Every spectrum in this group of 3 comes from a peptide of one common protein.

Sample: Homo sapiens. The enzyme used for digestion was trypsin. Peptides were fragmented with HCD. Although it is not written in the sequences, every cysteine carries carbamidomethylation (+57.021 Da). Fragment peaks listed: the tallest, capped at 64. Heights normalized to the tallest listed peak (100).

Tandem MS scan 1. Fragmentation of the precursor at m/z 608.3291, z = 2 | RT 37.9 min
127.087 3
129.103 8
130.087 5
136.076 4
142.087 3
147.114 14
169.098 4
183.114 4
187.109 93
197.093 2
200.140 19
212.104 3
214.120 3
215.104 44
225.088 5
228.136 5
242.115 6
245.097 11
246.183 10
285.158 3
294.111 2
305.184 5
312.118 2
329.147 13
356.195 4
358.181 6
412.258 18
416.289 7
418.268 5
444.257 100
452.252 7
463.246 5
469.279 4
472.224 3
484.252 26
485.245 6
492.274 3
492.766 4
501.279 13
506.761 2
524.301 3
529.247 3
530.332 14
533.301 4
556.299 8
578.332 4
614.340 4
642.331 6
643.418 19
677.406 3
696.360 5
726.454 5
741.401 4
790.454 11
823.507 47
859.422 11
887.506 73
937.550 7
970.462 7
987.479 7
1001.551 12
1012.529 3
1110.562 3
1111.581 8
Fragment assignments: y1 at 147.11, y2 at 246.18, y4 at 416.29, y5 at 530.33, y6 at 643.42, y7 at 790.45, y8 at 887.51, y8(2+) at 444.26, y9 at 1001.55, y9(2+) at 501.28, b2 at 215.10, b3 at 329.15, b9 at 970.46, y1-H2O at 129.10, y1-NH3 at 130.09, y7-CH4SO at 726.45, y8-CH4SO at 823.51, y8-CH4SO(2+) at 412.26, y9-CH4SO at 937.55, y9-CH4SO(2+) at 469.28, y9-NH3(2+) at 492.77, b2-H2O at 197.09, b3-NH3 at 312.12, a2 at 187.11, internal IN-CO at 200.14, internal NP at 212.10, internal VN at 214.12, internal IN at 228.14, internal PM(ox) at 245.10, internal ING at 285.16, internal PM(ox)I at 358.18, internal NPM(ox)I at 472.22, internal PM(ox)ING at 529.25, internal PM(ox)INGI at 642.33
ID: DVNPM(ox)INGIVK (confidence 0.99)

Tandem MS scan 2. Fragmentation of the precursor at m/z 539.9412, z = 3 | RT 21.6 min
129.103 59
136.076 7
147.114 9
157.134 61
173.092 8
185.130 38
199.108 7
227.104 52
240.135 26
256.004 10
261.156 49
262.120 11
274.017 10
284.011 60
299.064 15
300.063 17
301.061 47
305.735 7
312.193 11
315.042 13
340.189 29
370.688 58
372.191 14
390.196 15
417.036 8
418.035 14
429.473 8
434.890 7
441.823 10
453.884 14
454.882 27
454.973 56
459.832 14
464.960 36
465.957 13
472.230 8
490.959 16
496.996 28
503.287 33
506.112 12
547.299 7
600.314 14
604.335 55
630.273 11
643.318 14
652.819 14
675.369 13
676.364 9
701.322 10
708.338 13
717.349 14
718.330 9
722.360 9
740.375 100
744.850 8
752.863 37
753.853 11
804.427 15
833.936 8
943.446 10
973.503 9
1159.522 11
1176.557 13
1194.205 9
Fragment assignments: y1 at 147.11, y2 at 261.16, y3 at 390.20, y4 at 503.29, y5 at 604.34, y6 at 675.37, y7 at 804.43, y10 at 1176.56, y11(2+) at 652.82, y12(2+) at 717.35, y13(2+) at 752.86, b2 at 185.13, b8 at 943.45, b8(2+) at 472.23, y1-H2O at 129.10, y3-H2O at 372.19, y10-NH3 at 1159.52, y12-H2O(2+) at 708.34, a2 at 157.13
ID: LAEKQEDEATLENK (confidence 0.99)

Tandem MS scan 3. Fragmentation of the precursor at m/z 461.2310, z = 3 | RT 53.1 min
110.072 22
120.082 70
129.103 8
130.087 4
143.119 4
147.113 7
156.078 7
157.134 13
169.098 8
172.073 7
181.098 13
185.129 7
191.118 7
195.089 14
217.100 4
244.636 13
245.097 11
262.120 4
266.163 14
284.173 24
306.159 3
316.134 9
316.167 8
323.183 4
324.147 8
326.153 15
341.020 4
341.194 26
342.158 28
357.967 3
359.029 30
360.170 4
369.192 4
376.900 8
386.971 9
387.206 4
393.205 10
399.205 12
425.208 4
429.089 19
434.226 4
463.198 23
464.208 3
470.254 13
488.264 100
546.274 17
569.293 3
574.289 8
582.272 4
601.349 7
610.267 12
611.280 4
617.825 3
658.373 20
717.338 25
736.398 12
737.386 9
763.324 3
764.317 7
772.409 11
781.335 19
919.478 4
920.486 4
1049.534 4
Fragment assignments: y1 at 147.11, y2 at 284.17, y3 at 341.19, y4 at 488.26, y4(2+) at 244.64, y5 at 601.35, y6 at 658.37, y7 at 772.41, y8 at 919.48, y10(2+) at 569.29, y11(2+) at 617.83, b2 at 245.10, b3 at 316.13, b4 at 463.20, b5 at 610.27, b7 at 781.34, y1-H2O at 129.10, y1-NH3 at 130.09, y2-H2O at 266.16, y3-H2O at 323.18, y4-H2O at 470.25, y9-NH3 at 1049.53, b2-CH4SO at 181.10, b4-CH4SO at 399.21, b5-CH4SO at 546.27, b7-CH4SO at 717.34, b7-H2O at 763.32, b7-NH3 at 764.32, a2 at 217.10, a5 at 582.27, internal PA at 169.10, internal NG at 172.07, internal GH at 195.09, internal FN at 262.12, internal PAF at 316.17, internal FGH at 342.16, H immonium at 110.07, F immonium at 120.08, y8+i at 920.49
ID: M(ox)PAFFNGIFGHK (confidence 0.99)

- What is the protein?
  Fatty-acid amide hydrolase 2 (FAAH2, Q6GMR7).

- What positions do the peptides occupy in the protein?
  DVNPMINGIVK (80-90), LAEKQEDEATLENK (107-120), MPAFFNGIFGHK (233-244).

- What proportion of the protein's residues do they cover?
  The covered part amounts to 37 of 532 residues (7%).